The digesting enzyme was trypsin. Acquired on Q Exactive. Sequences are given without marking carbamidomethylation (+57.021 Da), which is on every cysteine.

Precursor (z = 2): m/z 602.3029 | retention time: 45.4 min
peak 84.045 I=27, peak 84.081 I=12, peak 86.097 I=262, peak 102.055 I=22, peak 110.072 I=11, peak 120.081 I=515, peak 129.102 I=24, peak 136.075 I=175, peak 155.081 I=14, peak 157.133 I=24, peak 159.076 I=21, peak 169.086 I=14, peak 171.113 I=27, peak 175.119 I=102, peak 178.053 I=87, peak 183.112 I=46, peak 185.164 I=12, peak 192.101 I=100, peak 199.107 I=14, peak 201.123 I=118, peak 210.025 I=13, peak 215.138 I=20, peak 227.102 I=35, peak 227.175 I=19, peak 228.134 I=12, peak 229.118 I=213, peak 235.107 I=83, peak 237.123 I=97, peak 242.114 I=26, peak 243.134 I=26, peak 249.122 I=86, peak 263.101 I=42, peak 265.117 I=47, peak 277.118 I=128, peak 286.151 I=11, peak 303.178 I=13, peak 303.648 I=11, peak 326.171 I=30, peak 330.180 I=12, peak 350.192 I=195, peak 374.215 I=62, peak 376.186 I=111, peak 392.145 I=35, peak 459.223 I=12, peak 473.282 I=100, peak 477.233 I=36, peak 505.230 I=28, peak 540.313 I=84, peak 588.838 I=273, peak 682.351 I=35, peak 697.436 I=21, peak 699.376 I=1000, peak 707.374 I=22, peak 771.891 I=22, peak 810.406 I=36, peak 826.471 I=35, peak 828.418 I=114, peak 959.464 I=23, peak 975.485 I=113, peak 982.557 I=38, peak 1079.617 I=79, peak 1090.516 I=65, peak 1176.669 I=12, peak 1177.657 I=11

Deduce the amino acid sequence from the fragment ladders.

Neutral mass 1202.591 Da (precursor m/z 602.3029, 2+).

Series: y; read from: C-terminus; start: water plus a proton (19.018):
y1 175.119: +156.101 = R
y2 303.178: +128.059 = Q
y3 374.215: +71.037 = A
y4 473.282: +99.067 = V
y6 699.376: +226.094 = a gap that could be E + P
y7 828.418: +129.042 = E
y8 975.485: +147.067 = F
y9 1090.516: +115.031 = D
MH+ exceeds the last y ion by 113.08, corresponding to L/I

b ladder, starting at 1.007 for a proton, read from the N-terminus:
b2 229.118: +228.111 = a gap that could be D + L/I, or E + V, or M + P
b3 376.186: +147.068 = F
b4 505.230: +129.044 = E

These steps get as far as LDFE[gap 226.094]VAQR, leaving the gaps open. Mass does not tell L from I, so L stands for either.

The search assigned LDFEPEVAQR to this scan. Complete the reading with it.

PE accounts for the 226.094 gap (calc. 226.095).
Peptide mass: 1202.593 Da (calculated).

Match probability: 99%
Marked peaks: y_1+ = 175.12, y_2+ = 303.18, y_3+ = 374.22, y_4+ = 473.28, y_6+ = 699.38, y_6++ = 350.19, y_7+ = 828.42, y_8+ = 975.49, y_9+ = 1090.52, b_2+ = 229.12, b_3+ = 376.19, b_4+ = 505.23, y_2-NH3+ = 286.15, y_6-NH3+ = 682.35, y_7-H2O+ = 810.41, a_2+ = 201.12, a_4+ = 477.23, internal-VA = 171.11, internal-EP-CO = 199.11, internal-EP = 227.10, internal-DF-CO = 235.11, internal-FE-CO = 249.12, internal-DF = 263.10, internal-FE = 277.12, internal-PEV = 326.17, internal-DFE = 392.15, imm E-H2O = 84.05, imm L/I = 86.10, imm E = 102.06, imm F = 120.08